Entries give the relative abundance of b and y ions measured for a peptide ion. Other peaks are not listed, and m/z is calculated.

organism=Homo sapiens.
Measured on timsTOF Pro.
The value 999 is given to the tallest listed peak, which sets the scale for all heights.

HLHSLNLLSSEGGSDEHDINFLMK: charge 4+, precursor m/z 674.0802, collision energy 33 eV
x:351.688; I:774; annotation:b6(2+)
x:408.230; I:816; annotation:b7(2+)
x:475.241; I:535; annotation:b4
x:508.288; I:816; annotation:b9(2+)
x:509.263; I:352; annotation:y8(2+)
x:538.306; I:267; annotation:y4
x:588.325; I:478; annotation:b5
x:652.349; I:760; annotation:y5
x:702.368; I:267; annotation:b6
x:703.324; I:520; annotation:y12(2+)
x:731.835; I:267; annotation:y13(2+)
x:815.452; I:281; annotation:b7
x:839.872; I:535; annotation:y15(2+)
x:880.460; I:774; annotation:y7
x:883.388; I:478; annotation:y16(2+)
x:939.931; I:999; annotation:y17(2+)

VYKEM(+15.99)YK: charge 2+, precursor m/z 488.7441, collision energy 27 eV
x:263.139; I:469; annotation:b2
x:310.176; I:150; annotation:y2
x:457.212; I:401; annotation:y3
x:520.277; I:320; annotation:b4
x:586.254; I:849; annotation:y4
x:667.312; I:224; annotation:b5
x:714.349; I:999; annotation:y5
x:877.412; I:387; annotation:y6

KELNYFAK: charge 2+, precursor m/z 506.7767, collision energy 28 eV
x:365.218; I:702; annotation:y3
x:371.229; I:135; annotation:b3
x:485.272; I:513; annotation:b4
x:528.282; I:945; annotation:y4
x:642.325; I:122; annotation:y5
x:648.335; I:891; annotation:b5
x:755.409; I:823; annotation:y6
x:795.404; I:999; annotation:b6
x:866.441; I:607; annotation:b7
x:884.451; I:162; annotation:y7

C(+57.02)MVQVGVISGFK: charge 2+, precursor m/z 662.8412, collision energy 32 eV
x:292.078; I:481; annotation:b2
x:351.203; I:289; annotation:y3
x:391.147; I:999; annotation:b3
x:438.235; I:578; annotation:y4
x:519.205; I:614; annotation:b4
x:551.319; I:289; annotation:y5
x:618.274; I:433; annotation:b5
x:650.387; I:626; annotation:y6
x:675.295; I:289; annotation:b6
x:707.409; I:722; annotation:y7
x:774.364; I:313; annotation:b7
x:806.477; I:686; annotation:y8
x:934.536; I:662; annotation:y9
x:1031.501; I:120; annotation:b10
x:1033.604; I:759; annotation:y10
x:1164.645; I:277; annotation:y11

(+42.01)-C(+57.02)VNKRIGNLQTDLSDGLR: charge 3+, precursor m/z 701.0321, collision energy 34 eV
x:345.224; I:739; annotation:y3
x:460.251; I:235; annotation:y4
x:502.754; I:529; annotation:y9(2+)
x:547.283; I:524; annotation:y5
x:559.296; I:353; annotation:y10(2+)
x:616.318; I:431; annotation:y11(2+)
x:644.828; I:250; annotation:y12(2+)
x:660.367; I:181; annotation:y6
x:701.370; I:637; annotation:y13(2+)
x:775.394; I:514; annotation:y7
x:821.422; I:69; annotation:b14(2+)
x:843.468; I:103; annotation:y15(2+)
x:876.442; I:999; annotation:y8
x:1004.501; I:367; annotation:y9
x:1117.585; I:181; annotation:y10
x:1231.628; I:348; annotation:y11
x:1288.649; I:215; annotation:y12

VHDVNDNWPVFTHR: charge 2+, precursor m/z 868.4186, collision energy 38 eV
x:237.135; I:423; annotation:b2
x:312.178; I:394; annotation:y2
x:352.162; I:557; annotation:b3
x:413.226; I:471; annotation:y3
x:451.230; I:999; annotation:b4
x:560.294; I:106; annotation:y4
x:565.273; I:596; annotation:b5
x:680.300; I:355; annotation:b6
x:756.415; I:423; annotation:y6
x:794.343; I:355; annotation:b7
x:942.494; I:259; annotation:y7
x:980.422; I:365; annotation:b8
x:1056.537; I:355; annotation:y8
x:1171.564; I:432; annotation:y9
x:1285.607; I:346; annotation:y10
x:1323.612; I:221; annotation:b11
x:1384.676; I:336; annotation:y11
x:1499.703; I:384; annotation:y12
x:1561.718; I:461; annotation:b13

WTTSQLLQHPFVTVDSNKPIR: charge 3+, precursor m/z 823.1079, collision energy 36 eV
x:288.134; I:259; annotation:b2
x:476.214; I:306; annotation:b4
x:627.394; I:717; annotation:y5
x:670.343; I:552; annotation:b11(2+)
x:686.883; I:635; annotation:y12(2+)
x:714.426; I:294; annotation:y6
x:755.412; I:329; annotation:y13(2+)
x:829.453; I:118; annotation:y7
x:875.984; I:823; annotation:y15(2+)
x:877.449; I:494; annotation:b15(2+)
x:928.521; I:599; annotation:y8
x:932.526; I:517; annotation:y16(2+)
x:996.555; I:494; annotation:y17(2+)
x:1029.569; I:999; annotation:y9
x:1040.071; I:306; annotation:y18(2+)
x:1090.595; I:635; annotation:y19(2+)
x:1095.558; I:235; annotation:b9
x:1372.758; I:458; annotation:y12

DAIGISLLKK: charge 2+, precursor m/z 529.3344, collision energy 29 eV
x:275.208; I:252; annotation:y2
x:300.155; I:263; annotation:b3
x:357.177; I:99; annotation:b4
x:388.292; I:922; annotation:y3
x:470.261; I:209; annotation:b5
x:501.376; I:878; annotation:y4
x:588.408; I:867; annotation:y5
x:701.492; I:461; annotation:y6
x:758.513; I:999; annotation:y7
x:783.461; I:680; annotation:b8
x:871.598; I:834; annotation:y8
x:911.556; I:439; annotation:b9

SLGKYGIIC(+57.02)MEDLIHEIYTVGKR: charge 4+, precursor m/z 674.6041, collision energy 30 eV
x:360.235; I:174; annotation:y3
x:386.240; I:856; annotation:b4
x:459.304; I:349; annotation:y4
x:483.274; I:301; annotation:y8(2+)
x:551.804; I:729; annotation:y9(2+)
x:560.352; I:507; annotation:y5
x:606.325; I:365; annotation:b6
x:608.346; I:666; annotation:y10(2+)
x:664.888; I:460; annotation:y11(2+)
x:719.409; I:523; annotation:b7
x:722.401; I:476; annotation:y12(2+)
x:723.415; I:602; annotation:y6
x:740.862; I:872; annotation:b13(2+)
x:786.923; I:714; annotation:y13(2+)
x:797.404; I:317; annotation:b14(2+)
x:832.493; I:317; annotation:b8
x:836.499; I:349; annotation:y7
x:852.443; I:714; annotation:y14(2+)
x:932.458; I:285; annotation:y15(2+)
x:965.541; I:143; annotation:y8
x:989.000; I:999; annotation:y16(2+)
x:992.523; I:904; annotation:b9
x:1074.053; I:745; annotation:y18(2+)
x:1102.600; I:666; annotation:y9

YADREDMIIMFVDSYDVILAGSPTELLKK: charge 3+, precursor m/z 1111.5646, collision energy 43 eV
x:501.376; I:659; annotation:y4
x:578.850; I:358; annotation:y11(2+)
x:693.315; I:170; annotation:b11(2+)
x:800.363; I:509; annotation:b13(2+)
x:828.519; I:980; annotation:y7
x:972.572; I:434; annotation:y9
x:994.430; I:189; annotation:b8
x:1032.458; I:999; annotation:b17(2+)
x:1043.609; I:396; annotation:y10
x:1107.514; I:980; annotation:b9
x:1113.590; I:942; annotation:y20(2+)
x:1145.542; I:659; annotation:b19(2+)
x:1238.554; I:603; annotation:b10
x:1269.778; I:170; annotation:y12

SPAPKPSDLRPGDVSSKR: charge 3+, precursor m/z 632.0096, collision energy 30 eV
x:557.820; I:239; annotation:y10(2+)
x:576.346; I:890; annotation:y5
x:659.841; I:956; annotation:b13(2+)
x:707.376; I:261; annotation:y13(2+)
x:780.389; I:999; annotation:b8
x:819.950; I:825; annotation:y15(2+)
x:845.448; I:521; annotation:y8
x:855.468; I:912; annotation:y16(2+)

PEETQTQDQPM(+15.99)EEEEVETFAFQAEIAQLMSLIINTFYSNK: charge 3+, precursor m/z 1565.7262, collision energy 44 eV
x:348.188; I:999; annotation:y3
x:511.251; I:237; annotation:y4
x:658.320; I:623; annotation:y5
x:759.367; I:366; annotation:y6
x:873.410; I:356; annotation:y7
x:929.385; I:287; annotation:b8
x:986.494; I:89; annotation:y8
x:993.024; I:445; annotation:y17(2+)
x:1057.443; I:356; annotation:b9
x:1099.578; I:208; annotation:y9
x:1201.625; I:218; annotation:y21(2+)
x:1299.694; I:218; annotation:y11
x:1390.204; I:208; annotation:y24(2+)
x:1430.735; I:89; annotation:y12
x:1439.738; I:228; annotation:y25(2+)
x:1568.781; I:376; annotation:y27(2+)

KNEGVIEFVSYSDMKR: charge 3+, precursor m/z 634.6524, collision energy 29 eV
x:303.214; I:343; annotation:y2
x:318.660; I:745; annotation:y5(2+)
x:372.188; I:343; annotation:b3
x:385.706; I:253; annotation:b7(2+)
x:400.192; I:313; annotation:y6(2+)
x:434.254; I:432; annotation:y3
x:443.708; I:388; annotation:y7(2+)
x:493.242; I:731; annotation:y8(2+)
x:528.278; I:805; annotation:b5
x:549.281; I:350; annotation:y4
x:552.290; I:455; annotation:b10(2+)
x:566.776; I:790; annotation:y9(2+)
x:631.298; I:649; annotation:y10(2+)
x:636.313; I:999; annotation:y5
x:641.362; I:268; annotation:b6
x:737.374; I:425; annotation:y12(2+)
x:770.404; I:574; annotation:b7
x:799.377; I:507; annotation:y6
x:800.372; I:216; annotation:b14(2+)
x:830.406; I:276; annotation:y14(2+)
x:886.409; I:432; annotation:y7
x:887.427; I:522; annotation:y15(2+)
x:917.473; I:388; annotation:b8
x:985.477; I:432; annotation:y8
x:1016.541; I:224; annotation:b9
x:1103.573; I:350; annotation:b10
x:1132.546; I:268; annotation:y9
x:1261.588; I:350; annotation:y10
x:1353.668; I:67; annotation:b12
x:1374.672; I:164; annotation:y11

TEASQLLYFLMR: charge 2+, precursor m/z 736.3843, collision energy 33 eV
x:231.098; I:856; annotation:b2
x:389.167; I:339; annotation:b4
x:419.243; I:874; annotation:y3
x:517.225; I:375; annotation:b5
x:566.312; I:820; annotation:y4
x:630.309; I:553; annotation:b6
x:729.375; I:161; annotation:y5
x:842.459; I:482; annotation:y6
x:906.457; I:839; annotation:b8
x:955.543; I:161; annotation:y7
x:1083.602; I:196; annotation:y8
x:1170.634; I:161; annotation:y9
x:1241.671; I:999; annotation:y10